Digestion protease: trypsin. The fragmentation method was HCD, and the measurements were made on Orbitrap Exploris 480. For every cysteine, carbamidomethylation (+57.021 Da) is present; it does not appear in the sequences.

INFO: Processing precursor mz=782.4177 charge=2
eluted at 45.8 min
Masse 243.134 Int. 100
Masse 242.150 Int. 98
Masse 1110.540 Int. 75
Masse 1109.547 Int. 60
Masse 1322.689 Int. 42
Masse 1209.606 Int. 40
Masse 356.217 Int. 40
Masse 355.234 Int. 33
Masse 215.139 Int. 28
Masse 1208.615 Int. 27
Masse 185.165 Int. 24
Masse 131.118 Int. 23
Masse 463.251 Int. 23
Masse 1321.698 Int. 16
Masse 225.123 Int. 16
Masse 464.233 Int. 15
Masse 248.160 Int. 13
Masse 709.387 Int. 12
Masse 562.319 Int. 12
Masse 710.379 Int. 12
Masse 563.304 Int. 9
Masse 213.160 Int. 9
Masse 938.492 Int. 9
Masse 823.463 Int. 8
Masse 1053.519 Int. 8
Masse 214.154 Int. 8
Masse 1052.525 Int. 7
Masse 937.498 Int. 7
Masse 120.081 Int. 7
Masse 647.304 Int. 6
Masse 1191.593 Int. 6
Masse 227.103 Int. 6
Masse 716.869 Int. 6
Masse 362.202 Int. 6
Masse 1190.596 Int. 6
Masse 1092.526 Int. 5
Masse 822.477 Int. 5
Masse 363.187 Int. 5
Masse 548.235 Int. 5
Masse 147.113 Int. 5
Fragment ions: y1 at 147.113, y2 at 248.160, y3 at 362.202, y4 at 463.251, y5 at 562.319, y6 at 709.387, y7 at 822.477, y8 at 937.498, y9 at 1052.525, y10 at 1109.547, y11 at 1208.615, y12 at 1321.698, b2 at 243.134, b3 at 356.217, y10-NH3 at 1092.526, y11-H2O at 1190.596, y11-NH3 at 1191.593, y13-H2O^2+ at 716.869, b2-H2O at 225.123, a2 at 215.139, internal LV-CO at 185.165, internal LV at 213.160, F immonium at 120.081, y10 iso1 at 1110.540
Peptide call: IQ[Deamidated]LVGDDLFVTNTK
Posterior probability: 45%
Runners-up: IQLVGDDLFVTNTK isolated at M+1, probability 35%